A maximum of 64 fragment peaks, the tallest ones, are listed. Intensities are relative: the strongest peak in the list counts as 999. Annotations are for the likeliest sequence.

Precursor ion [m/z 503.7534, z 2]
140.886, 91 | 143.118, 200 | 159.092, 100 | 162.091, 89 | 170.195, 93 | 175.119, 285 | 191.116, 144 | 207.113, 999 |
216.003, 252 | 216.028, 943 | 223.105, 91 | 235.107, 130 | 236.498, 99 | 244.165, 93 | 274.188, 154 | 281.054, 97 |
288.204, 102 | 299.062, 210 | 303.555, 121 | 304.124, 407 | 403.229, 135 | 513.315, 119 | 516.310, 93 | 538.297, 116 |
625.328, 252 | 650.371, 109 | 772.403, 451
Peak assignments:
175.119	y1
288.204	y2
538.297	y4
625.328	y5
772.403	y6
235.107	b2
207.113	a2
Top candidate: SFFSSYLR
ID confidence: 0.99
Molecular formula: C48H67N11O13 | Error: +0.3 ppm | Bonds covered: 5 of 7 | Measured neutral mass: 1005.492 Da

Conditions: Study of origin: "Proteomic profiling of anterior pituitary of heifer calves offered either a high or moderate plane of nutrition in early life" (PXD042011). Organism of origin: Bos taurus. Sample conditions: material: anterior pituitary; time: 21 weeks of age. enzyme=trypsin. The measurements used Q Exactive HF as the mass spectrometer and HCD for fragmentation.